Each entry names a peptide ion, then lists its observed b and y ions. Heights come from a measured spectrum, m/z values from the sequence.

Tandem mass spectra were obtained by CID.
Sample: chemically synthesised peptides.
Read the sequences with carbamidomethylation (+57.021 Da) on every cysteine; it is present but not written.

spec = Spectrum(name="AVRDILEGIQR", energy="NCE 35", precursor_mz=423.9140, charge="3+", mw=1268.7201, peaks={171.113: (30, "b2+"), 175.119: (120, "y1+"), 208.634: (20, "y3++"), 237.145: (90, "y4++"), 278.166: (40, "b5++"), 301.666: (160, "y5++"), 303.178: (260, "y2+"), 327.214: (40, "b3+"), 334.708: (430, "b6++"), 358.208: (70, "y6++"), 399.229: (599, "b7++"), 414.751: (190, "y7++"), 416.262: (140, "y3+"), 442.241: (60, "b4+"), 472.264: (40, "y8++"), 473.283: (709, "y4+"), 484.282: (110, "b9++"), 548.311: (50, "b10++"), 550.315: (150, "y9++"), 555.325: (210, "b5+"), 599.849: (999, "y10++"), 602.326: (599, "y5+"), 668.409: (310, "b6+"), 715.410: (20, "y6+"), 797.452: (60, "b7+"), 854.473: (40, "b8+")})

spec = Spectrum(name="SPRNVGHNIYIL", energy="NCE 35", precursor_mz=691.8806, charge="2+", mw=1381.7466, peaks={431.718: (130, "b8++"), 455.236: (20, "b4+"), 488.260: (290, "b9++"), 554.305: (30, "b5+"), 569.791: (679, "b10++"), 599.838: (10, "y10++"), 611.326: (60, "b6+"), 626.333: (999, "b11++"), 635.376: (40, "y5+"), 748.385: (50, "b7+"), 829.457: (20, "y7+"), 862.428: (30, "b8+"), 975.512: (70, "b9+"), 1138.575: (20, "b10+")})

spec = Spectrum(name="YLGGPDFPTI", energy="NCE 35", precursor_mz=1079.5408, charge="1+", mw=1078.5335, peaks={330.202: (60, "y3+"), 477.271: (110, "y4+"), 488.250: (10, "b5+"), 603.277: (70, "b6+"), 689.350: (170, "y6+"), 746.372: (120, "y7+"), 750.346: (999, "b7+"), 803.393: (190, "y8+"), 847.398: (40, "b8+"), 916.477: (10, "y9+"), 948.446: (140, "b9+")})

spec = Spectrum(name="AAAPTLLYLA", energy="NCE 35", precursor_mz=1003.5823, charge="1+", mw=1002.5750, peaks={525.303: (50, "b6+"), 592.370: (20, "y5+"), 638.387: (160, "b7+"), 790.471: (160, "y7+"), 801.451: (490, "b8+"), 861.508: (90, "y8+"), 914.535: (999, "b9+")})

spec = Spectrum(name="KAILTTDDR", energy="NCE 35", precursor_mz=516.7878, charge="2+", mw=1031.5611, peaks={200.139: (50, "b2+"), 213.657: (10, "b4++"), 290.146: (999, "y2+"), 313.223: (110, "b3+"), 314.705: (20, "b6++"), 405.173: (40, "y3+"), 426.307: (200, "b4+"), 506.221: (130, "y4+"), 527.355: (50, "b5+"), 607.268: (569, "y5+"), 628.403: (20, "b6+"), 720.352: (559, "y6+"), 743.430: (989, "b7+"), 833.436: (509, "y7+"), 858.457: (150, "b8+"), 904.473: (609, "y8+")})

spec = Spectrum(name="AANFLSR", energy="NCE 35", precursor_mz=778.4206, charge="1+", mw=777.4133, peaks={257.124: (423, "b3+"), 262.151: (212, "y2+"), 375.235: (529, "y3+"), 404.193: (999, "b4+"), 517.277: (705, "b5+"), 522.303: (458, "y4+"), 604.309: (129, "b6+"), 636.346: (270, "y5+"), 707.383: (129, "y6+")})

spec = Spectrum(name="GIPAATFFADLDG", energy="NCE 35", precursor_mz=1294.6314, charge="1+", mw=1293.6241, peaks={637.283: (50, "y6+"), 658.356: (60, "b7+"), 784.351: (60, "y7+"), 805.424: (180, "b8+"), 876.461: (180, "b9+"), 885.399: (50, "y8+"), 956.436: (20, "y9+"), 991.488: (400, "b10+"), 1104.572: (699, "b11+"), 1124.526: (999, "y11+"), 1219.599: (689, "b12+")})

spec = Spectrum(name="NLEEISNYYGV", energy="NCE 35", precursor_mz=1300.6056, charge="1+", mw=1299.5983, peaks={486.219: (70, "b4+"), 599.304: (110, "b5+"), 615.277: (20, "y5+"), 686.336: (80, "b6+"), 702.309: (120, "y6+"), 800.378: (80, "b7+"), 815.393: (160, "y7+"), 944.436: (70, "y8+"), 963.442: (999, "b8+"), 1073.479: (80, "y9+"), 1126.505: (959, "b9+"), 1183.527: (220, "b10+"), 1186.563: (10, "y10+")})

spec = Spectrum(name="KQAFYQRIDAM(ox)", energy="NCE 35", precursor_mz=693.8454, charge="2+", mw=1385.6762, peaks={237.090: (55, "y2+"), 257.161: (55, "b2+"), 311.155: (28, "y5++"), 328.198: (28, "b3+"), 352.117: (55, "y3+"), 456.716: (28, "y7++"), 465.201: (83, "y4+"), 475.266: (139, "b4+"), 518.290: (83, "b8++"), 575.804: (999, "b9++"), 611.322: (416, "b10++"), 621.302: (500, "y5+"), 629.798: (222, "y10++"), 638.330: (278, "b5+"), 749.361: (278, "y6+"), 766.388: (55, "b6+"), 912.424: (333, "y7+"), 922.489: (55, "b7+"), 1035.573: (111, "b8+"), 1059.493: (416, "y8+"), 1130.530: (694, "y9+"), 1150.600: (250, "b9+"), 1221.637: (55, "b10+"), 1258.589: (305, "y10+")})

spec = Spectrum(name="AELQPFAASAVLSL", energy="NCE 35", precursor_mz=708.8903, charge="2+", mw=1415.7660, peaks={201.087: (42, "b2+"), 219.134: (83, "y2+"), 314.171: (104, "b3+"), 332.218: (104, "y3+"), 431.286: (62, "y4+"), 442.230: (416, "b4+"), 502.324: (125, "y5+"), 539.282: (42, "b5+"), 589.356: (541, "y6+"), 660.393: (750, "y7+"), 686.351: (957, "b6+"), 731.430: (187, "y8+"), 757.388: (853, "b7+"), 828.425: (666, "b8+"), 878.498: (42, "y9+"), 915.457: (208, "b9+"), 975.551: (999, "y10+"), 986.494: (104, "b10+"), 1085.563: (354, "b11+"), 1103.609: (83, "y11+"), 1198.647: (312, "b12+"), 1285.679: (62, "b13+")})

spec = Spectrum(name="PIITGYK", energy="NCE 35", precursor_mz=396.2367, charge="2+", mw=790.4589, peaks={147.113: (30, "y1+"), 211.144: (230, "b2+"), 324.228: (50, "b3+"), 367.198: (50, "y3+"), 425.276: (20, "b4+"), 468.245: (150, "y4+"), 581.329: (999, "y5+"), 645.361: (30, "b6+"), 694.413: (150, "y6+")})